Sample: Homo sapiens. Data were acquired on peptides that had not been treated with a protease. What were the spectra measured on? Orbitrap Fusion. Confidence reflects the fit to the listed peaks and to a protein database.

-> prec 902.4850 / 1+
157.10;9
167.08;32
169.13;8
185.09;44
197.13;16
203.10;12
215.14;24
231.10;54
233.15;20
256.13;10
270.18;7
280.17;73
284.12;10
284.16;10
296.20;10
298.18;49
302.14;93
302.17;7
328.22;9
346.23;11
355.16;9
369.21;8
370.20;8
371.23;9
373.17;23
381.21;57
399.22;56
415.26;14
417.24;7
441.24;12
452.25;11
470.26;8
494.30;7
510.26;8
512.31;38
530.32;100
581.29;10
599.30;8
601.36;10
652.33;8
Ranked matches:
  TEAAPSLTL (confidence 99%)
Modified residues: none
Elemental formula: C39H67N9O15
Calculated mass: 901.4757 Da
Bond coverage: 5 of 8
Protein's organism: Homo sapiens
Measured neutral mass: 901.478 Da
Order not fixed by the main ion series: T1-E2, P5-S6, T8-L9
Ions assigned:
233.15  y2
346.23  y3
530.32  y5
601.36  y6
231.10  b2
302.14  b3
373.17  b4
215.14  y2-H2O
328.22  y3-H2O
415.26  y4-H2O
512.31  y5-H2O
355.16  b4-H2O
652.33  b7-H2O
203.10  a2
157.10  internal PS-CO
167.08  internal PS-H2O
185.09  internal PS
256.13  internal APS
280.17  internal PSL-H2O
284.16  internal SLT-H2O
298.18  internal PSL
302.17  internal SLT
369.21  internal APSL
399.22  internal PSLT